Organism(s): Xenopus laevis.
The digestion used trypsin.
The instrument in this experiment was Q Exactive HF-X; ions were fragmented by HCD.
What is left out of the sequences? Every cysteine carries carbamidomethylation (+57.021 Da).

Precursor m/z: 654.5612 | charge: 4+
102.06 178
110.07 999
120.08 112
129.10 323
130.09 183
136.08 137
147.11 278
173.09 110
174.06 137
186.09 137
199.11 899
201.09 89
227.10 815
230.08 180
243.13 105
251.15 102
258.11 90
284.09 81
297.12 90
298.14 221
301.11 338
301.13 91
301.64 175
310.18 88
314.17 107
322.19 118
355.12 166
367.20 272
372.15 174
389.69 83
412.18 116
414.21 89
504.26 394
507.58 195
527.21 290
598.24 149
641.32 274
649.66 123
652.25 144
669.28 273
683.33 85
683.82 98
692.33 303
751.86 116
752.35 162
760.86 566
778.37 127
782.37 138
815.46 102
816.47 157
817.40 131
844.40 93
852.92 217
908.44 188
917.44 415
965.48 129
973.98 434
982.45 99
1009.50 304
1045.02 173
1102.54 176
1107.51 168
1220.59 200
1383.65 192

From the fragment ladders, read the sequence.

Precursor m/z 654.5612, charge 4+, neutral mass 2614.216 Da.

With water plus a proton (19.018) as the starting point, the y ladder from the C-terminus reads:
y1 147.11: +128.09 = K
y2 310.18: +163.07 = Y
y3 367.20: +57.02 = G
y4 504.26: +137.06 = H
y5 641.32: +137.06 = H
y6 778.37: +137.05 = H
y? 1107.51: +329.14 = an unresolved gap
y? 1220.59: +113.08 = L/I
y? 1383.65: +163.06 = Y
Subtracting the last y ion from MH+: 1231.57 = an unresolved gap

b ladder, read from the N-terminal end, beginning with a proton (1.007):
b2 227.10: +226.09 = possibly E + P (order not shown)
b3 298.14: +71.04 = A
b4 412.18: +114.04 = N
b5 527.21: +115.03 = D
b6 598.24: +71.03 = A
b7 669.28: +71.04 = A
b8 782.37: +113.09 = L/I
b10 982.45: +200.08 = possibly A + E (order not shown)

Given the precursor mass, the b ion at 982.45 and the y ion at 1383.65 break bonds that are 250.13 apart: possibly H + L/I (order not shown)

These singly charged ions give only part of the sequence: [gap 226.09]ANDAAL[gap 200.08][gap 250.13]YL[gap 329.14]HHHGYK. Leu and Ile weigh the same, so both are written L.

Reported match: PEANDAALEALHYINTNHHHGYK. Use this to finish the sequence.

Gap 226.09 -> PE (226.095)
Gap 200.08 -> EA (200.080)
Gap 250.13 -> LH (250.143)
Gap 329.14 -> NTN (329.134)
Its calculated mass is 2614.231 Da, and the precursor gives 2614.216.

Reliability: 90%
Peak assignments: {"imm H": 110.07, "a2": 199.11, "b2": 227.10, "y12++": 760.86, "y16++": 973.98, "y15++": 917.44, "y4": 504.26, "internal-AND": 301.11, "y1-H2O": 129.10, "y17++": 1009.50, "y11++": 692.33, "b5": 527.21, "y1": 147.11, "y5": 641.32, "b7": 669.28, "y3": 367.20, "b3": 298.14, "y14++": 852.92, "y10": 1220.59, "y12+++": 507.58, "y11": 1383.65, "y15-H2O++": 908.44, "y1-NH3": 130.09, "internal-ND": 230.08, "imm E": 102.06, "y19++": 1102.54, "internal-ANDA": 372.15, "y18++": 1045.02, "y9": 1107.51, "y12-NH3++": 752.35, "b6": 598.24, "b7-NH3": 652.25, "b8": 782.37, "imm Y": 136.08, "internal-AN": 186.09, "y13++": 817.40, "y16-NH3++": 965.48, "y6": 778.37, "y16+++": 649.66, "internal-ALH": 322.19, "y12-H2O++": 751.86, "b4": 412.18, "internal-EA-CO": 173.09, "internal-ALE": 314.17, "internal-LE": 243.13, "internal-LH": 251.15, "b10": 982.45, "y11-NH3++": 683.82, "y14-NH3++": 844.40, "internal-HY": 301.13, "internal-DAA": 258.11, "internal-LHY": 414.21, "internal-EA": 201.09, "y2": 310.18, "y11-H2O++": 683.33, "y6++": 389.69}